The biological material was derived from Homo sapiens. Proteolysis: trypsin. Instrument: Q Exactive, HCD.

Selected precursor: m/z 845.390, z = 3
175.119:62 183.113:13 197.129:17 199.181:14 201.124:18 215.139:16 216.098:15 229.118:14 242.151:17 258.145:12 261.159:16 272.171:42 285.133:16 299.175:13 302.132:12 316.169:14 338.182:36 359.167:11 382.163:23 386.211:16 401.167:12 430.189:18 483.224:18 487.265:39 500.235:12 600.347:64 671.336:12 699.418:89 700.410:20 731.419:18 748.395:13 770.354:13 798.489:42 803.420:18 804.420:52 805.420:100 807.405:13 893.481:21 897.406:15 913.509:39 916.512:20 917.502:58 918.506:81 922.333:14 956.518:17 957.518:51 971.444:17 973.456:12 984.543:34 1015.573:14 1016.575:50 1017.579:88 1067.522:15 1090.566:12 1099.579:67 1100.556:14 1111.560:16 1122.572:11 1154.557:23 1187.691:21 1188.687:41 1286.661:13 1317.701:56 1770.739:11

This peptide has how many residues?
Residues: 21.

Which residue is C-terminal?
Arginine, written R.

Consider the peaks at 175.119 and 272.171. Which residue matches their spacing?
The gap equals 97.052 and corresponds to proline (P), which has a residue mass of 97.053.

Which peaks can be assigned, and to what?
175.12 → y1
216.10 → a2
272.17 → y2
386.21 → y3
401.17 → int(VDAD)
483.22 → b4-H2O
487.27 → y4
600.35 → y5
699.42 → y6
798.49 → y7
913.51 → y8
922.33 → b7-NH3
984.54 → y9
1099.58 → y10

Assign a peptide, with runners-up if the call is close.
{"QDEKC(cam)DYYFSVDADVVLTNPR": 0.99}

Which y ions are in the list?
y1, y2, y3, y4, y5, y6, y7, y8, y9 and y10.

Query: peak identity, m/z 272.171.
m/z 272.171 is labelled y2, which refers to the last 2 residues (PR), charge 1+.